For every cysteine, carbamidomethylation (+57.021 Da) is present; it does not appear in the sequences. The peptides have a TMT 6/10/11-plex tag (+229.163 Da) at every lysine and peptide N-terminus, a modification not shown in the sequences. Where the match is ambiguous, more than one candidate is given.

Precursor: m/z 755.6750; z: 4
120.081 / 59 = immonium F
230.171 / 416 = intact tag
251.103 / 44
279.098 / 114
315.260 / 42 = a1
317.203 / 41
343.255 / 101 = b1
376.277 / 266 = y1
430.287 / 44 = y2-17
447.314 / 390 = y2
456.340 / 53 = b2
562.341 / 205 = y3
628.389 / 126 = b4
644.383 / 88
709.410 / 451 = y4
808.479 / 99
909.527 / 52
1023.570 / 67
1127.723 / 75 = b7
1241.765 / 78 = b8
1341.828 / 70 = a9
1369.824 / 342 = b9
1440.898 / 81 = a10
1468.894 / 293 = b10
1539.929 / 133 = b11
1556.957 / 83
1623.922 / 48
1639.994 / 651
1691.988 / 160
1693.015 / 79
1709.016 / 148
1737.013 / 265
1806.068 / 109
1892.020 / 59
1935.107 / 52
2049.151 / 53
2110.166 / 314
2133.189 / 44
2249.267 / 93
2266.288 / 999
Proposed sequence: LIGDAAKNQVAMNPTNTIFDAK
Estimated confidence: 99%
Calculated monoisotopic mass: 3018.6781 Da | Precursor error: -2.4 ppm | Matched intensity: 47% | Backbone bonds with an ion: 12 of 21 | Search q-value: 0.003 | Neutral mass: 3018.671 Da | Stretches of unproven order: G3-D4, A5-K7, M12-I18

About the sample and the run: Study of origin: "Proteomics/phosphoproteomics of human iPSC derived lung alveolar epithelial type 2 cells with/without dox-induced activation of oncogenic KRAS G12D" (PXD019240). Taxon: Homo sapiens. The peptides result from digestion with trypsin. Note that the instrument was Q Exactive HF-X. These are deconvoluted peaks, so an ion of higher charge, the precursor included, can appear at its 1+ m/z.